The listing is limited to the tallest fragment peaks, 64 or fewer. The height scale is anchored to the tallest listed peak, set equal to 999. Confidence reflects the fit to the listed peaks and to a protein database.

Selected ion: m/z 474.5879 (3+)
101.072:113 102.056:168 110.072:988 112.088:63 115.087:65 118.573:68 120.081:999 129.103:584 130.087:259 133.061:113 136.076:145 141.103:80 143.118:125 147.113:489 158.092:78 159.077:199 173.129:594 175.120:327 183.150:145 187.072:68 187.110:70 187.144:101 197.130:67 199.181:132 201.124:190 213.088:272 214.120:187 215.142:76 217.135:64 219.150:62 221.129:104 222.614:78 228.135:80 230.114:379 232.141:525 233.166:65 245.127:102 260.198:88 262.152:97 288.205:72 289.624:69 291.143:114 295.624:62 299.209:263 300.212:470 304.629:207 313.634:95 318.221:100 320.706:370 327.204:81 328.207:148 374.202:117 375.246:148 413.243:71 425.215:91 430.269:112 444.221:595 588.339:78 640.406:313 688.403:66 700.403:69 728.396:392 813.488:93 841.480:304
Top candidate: DRLTIELHPDGR - 90%
Mods: none; Monoisotopic mass: 1420.7423 Da; Error: -0.3 ppm; Share of listed intensity explained: 29%; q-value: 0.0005; Measured neutral mass: 1420.742 Da; Stretches of unproven order: D1-E6, P9-D10
Peak labels: 110.072 -> immonium H | 444.221 -> y4 | 232.141 -> y2 | 728.396 -> b6 | 175.120 -> y1 | 841.480 -> b7 | 102.056 -> immonium E | 291.143 -> y5++ | 813.488 -> a7 | 158.092 -> y1-NH3 | 222.614 -> y4++ | 700.403 -> a6 | 112.088 -> immonium R-NH3

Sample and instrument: The sample originates from Homo sapiens. Sample conditions: time: 1 h; method: label-free. Peptides were produced with trypsin as the protease. MS2 fragmentation method: HCD.